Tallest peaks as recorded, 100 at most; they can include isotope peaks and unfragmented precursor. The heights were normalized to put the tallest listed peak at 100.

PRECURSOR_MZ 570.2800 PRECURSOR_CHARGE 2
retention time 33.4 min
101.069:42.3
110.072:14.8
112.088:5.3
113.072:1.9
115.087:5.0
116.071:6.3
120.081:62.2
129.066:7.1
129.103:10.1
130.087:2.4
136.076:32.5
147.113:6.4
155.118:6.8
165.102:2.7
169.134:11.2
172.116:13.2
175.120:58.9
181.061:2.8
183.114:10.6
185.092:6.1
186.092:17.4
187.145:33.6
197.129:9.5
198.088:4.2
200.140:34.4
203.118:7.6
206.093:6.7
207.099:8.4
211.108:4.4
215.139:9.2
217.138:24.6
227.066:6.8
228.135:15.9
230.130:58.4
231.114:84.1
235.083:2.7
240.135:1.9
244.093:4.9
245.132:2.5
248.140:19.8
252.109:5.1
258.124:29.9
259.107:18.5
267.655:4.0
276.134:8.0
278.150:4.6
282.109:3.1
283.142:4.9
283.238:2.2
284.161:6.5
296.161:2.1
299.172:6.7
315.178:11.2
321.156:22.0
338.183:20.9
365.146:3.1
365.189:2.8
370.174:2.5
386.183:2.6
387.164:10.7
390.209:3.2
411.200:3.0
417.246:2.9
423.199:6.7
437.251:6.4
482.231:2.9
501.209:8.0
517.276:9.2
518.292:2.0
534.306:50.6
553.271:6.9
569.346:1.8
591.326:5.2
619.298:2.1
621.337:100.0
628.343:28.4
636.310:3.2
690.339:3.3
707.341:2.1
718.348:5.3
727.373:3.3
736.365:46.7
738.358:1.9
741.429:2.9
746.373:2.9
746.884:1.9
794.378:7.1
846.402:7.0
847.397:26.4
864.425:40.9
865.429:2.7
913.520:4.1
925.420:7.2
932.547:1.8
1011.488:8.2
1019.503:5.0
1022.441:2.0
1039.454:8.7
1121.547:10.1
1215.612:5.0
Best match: QFQDSPVYR (firm, 99%)
Modified residues: none; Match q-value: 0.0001; Observed mass: 1138.545 Da; Residues the ladder does not order: none
Peak labels:
- 112.088: Imm-R-NH3
- 120.081: Imm-F
- 136.076: Imm-Y
- 169.134: internal PV-CO
- 175.120: y1
- 185.092: internal SP
- 197.129: internal PV
- 244.093: internal QD
- 248.140: a2
- 258.124: b2-H2O
- 259.107: b2-NH3
- 267.655: y4(2+)
- 276.134: b2
- 284.161: internal SPV
- 321.156: y2-NH3
- 338.183: y2
- 386.183: b3-H2O
- 387.164: b3-NH3
- 437.251: y3
- 501.209: b4-H2O
- 517.276: y4-NH3
- 534.306: y4
- 621.337: y5
- 718.348: y6-H2O
- 736.365: y6
- 847.397: y7-NH3
- 864.425: y7
- 865.429: y7 isotope
- 1011.488: y8

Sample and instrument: Sample conditions: organism: Treponema sp. T19; material: cell pellet. The digestion used trypsin. Mass spectrometer: Q Exactive.